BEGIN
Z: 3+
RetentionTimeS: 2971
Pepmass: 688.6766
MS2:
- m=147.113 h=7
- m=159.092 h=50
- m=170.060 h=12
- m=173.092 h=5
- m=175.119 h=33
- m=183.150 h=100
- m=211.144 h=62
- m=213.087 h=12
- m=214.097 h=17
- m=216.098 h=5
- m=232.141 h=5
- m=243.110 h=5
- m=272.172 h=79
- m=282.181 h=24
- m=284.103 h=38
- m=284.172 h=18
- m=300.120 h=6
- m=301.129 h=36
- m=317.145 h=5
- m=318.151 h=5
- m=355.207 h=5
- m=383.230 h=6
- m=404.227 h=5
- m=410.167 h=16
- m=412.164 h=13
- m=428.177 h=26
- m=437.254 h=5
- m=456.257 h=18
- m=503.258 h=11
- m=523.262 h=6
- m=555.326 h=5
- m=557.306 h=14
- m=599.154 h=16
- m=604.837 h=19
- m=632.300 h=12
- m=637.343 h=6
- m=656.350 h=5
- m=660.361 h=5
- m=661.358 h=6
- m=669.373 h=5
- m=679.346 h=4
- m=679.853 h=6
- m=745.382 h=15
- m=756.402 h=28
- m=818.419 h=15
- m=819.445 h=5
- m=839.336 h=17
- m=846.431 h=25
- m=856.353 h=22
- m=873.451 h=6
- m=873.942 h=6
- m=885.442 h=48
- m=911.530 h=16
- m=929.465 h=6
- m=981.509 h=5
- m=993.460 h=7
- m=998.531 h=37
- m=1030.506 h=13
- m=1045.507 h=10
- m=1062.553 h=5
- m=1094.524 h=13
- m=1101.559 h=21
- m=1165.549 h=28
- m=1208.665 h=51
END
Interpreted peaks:
147.11	y1 +K
284.17	y2 +H
355.21	y3 +A
456.26	y4 +T
555.33	y5 +V
669.37	y6 +N
756.40	y7 +S
885.44	y8 +E
998.53	y9 +I
1208.67	y11 +PL
604.84	y11²⁺
818.42	y15²⁺
301.13	b2 +WN
856.35	b7
981.51	y9-NH3
660.36	y12-NH3²⁺
873.45	y16-H2O²⁺
873.94	y16-NH3²⁺
284.10	b2-NH3
412.16	b3-NH3
839.34	b7-NH3
300.12	int(PDS)
428.18	int(QPDS)
159.09	imm W
Sequences that fit:
- WNQPDSQPLIESNVTAHK (confidence 99%)
Mods: none; Monoisotopic mass: 2063.0072 Da; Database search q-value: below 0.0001; From protein: Sulfotransferase family protein (Pden_1858, A1B361); Position in protein: 54-71; Order taken from the database: W1-N2, P4-Q7, P8-L9

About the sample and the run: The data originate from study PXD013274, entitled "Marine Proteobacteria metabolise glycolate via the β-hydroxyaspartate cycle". Material from Paracoccus denitrificans PD1222 was analysed. Sample details: strain: PD1222; material: cells; time: mid-exponential phase; extract: SDS lysate, tryptic peptides (SP3). The digest was prepared with trypsin. Acquisition was done on Q Exactive.